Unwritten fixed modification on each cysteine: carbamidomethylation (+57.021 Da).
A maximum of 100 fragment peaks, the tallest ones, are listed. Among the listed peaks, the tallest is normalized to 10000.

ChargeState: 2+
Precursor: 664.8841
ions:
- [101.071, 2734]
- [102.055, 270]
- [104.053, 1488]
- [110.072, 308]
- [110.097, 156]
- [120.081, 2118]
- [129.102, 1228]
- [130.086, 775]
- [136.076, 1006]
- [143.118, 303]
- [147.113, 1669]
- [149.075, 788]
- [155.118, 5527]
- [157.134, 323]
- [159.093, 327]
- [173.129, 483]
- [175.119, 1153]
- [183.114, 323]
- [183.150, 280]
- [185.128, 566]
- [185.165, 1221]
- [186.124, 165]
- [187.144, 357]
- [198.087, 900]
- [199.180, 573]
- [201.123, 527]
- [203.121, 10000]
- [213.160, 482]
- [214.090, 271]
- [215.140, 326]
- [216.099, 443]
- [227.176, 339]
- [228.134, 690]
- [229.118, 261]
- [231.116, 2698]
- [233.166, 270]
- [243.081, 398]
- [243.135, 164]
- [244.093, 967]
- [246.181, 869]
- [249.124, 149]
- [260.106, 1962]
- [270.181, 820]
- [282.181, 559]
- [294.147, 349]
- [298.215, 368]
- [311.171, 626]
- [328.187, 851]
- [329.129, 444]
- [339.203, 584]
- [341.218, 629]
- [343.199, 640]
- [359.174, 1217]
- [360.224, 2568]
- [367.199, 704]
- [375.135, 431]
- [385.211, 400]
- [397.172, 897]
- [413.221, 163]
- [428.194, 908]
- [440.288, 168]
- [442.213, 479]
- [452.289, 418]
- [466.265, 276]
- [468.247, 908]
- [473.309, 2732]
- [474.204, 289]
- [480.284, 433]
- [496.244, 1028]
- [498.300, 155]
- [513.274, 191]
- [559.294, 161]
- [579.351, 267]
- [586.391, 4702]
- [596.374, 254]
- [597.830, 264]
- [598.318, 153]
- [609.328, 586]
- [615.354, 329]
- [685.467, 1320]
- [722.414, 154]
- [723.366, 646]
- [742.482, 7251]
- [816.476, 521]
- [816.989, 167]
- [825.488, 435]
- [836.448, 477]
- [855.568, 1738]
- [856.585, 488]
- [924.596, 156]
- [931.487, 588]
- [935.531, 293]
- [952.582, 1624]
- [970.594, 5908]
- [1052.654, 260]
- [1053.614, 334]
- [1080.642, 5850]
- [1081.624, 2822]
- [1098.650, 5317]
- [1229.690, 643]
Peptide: VMQS[Formyl]LGVLLNVK
Estimated confidence: 0.90
Mods: formylation on S4; Elemental formula: C59H105N15O17S; Precursor error: +0.2 ppm; Share of listed intensity explained: 70%; Bonds covered: 11 of 11; Measured neutral mass: 1327.754 Da
Marked peaks:
ion	m/z
Q immonium	101.071
M immonium	104.053
y1-H2O	129.102
y1-NH3	130.086
y1	147.113
internal VL-CO	185.165
internal LL-CO	199.180
internal S[Formyl]L-CO	201.123
a2	203.121
internal VL	213.160
internal QS[Formyl]-CO	216.099
internal LL	227.176
internal LN	228.134
internal S[Formyl]L	229.118
b2	231.116
internal QS[Formyl]	244.093
y2	246.181
internal MQ	260.106
internal LGV	270.181
internal LLN	341.218
y3-NH3	343.199
b3	359.174
y3	360.224
internal MQS[Formyl]	375.135
internal S[Formyl]LGV	385.211
internal VLLN	440.288
y4	473.309
b4	474.204
y5	586.391
y11(2+)	615.354
y6	685.467
y7	742.482
y8	855.568
y9-H2O	952.582
y9	970.594
y10-H2O	1080.642
y10-NH3	1081.624
y10	1098.650
y11	1229.690

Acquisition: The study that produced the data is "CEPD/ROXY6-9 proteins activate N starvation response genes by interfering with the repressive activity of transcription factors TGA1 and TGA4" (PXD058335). Species sampled: Arabidopsis thaliana. Sample conditions: strain: Col-0; material: root; treatment: biotin 150 µM, 1 h; extract: streptavidin pull-down of biotinylated proteins. Protein cleavage by trypsin. The spectra were recorded on Q Exactive HF. The peak lists were processed by MaxQuant, which moves fragments of known charge to their 1+ m/z.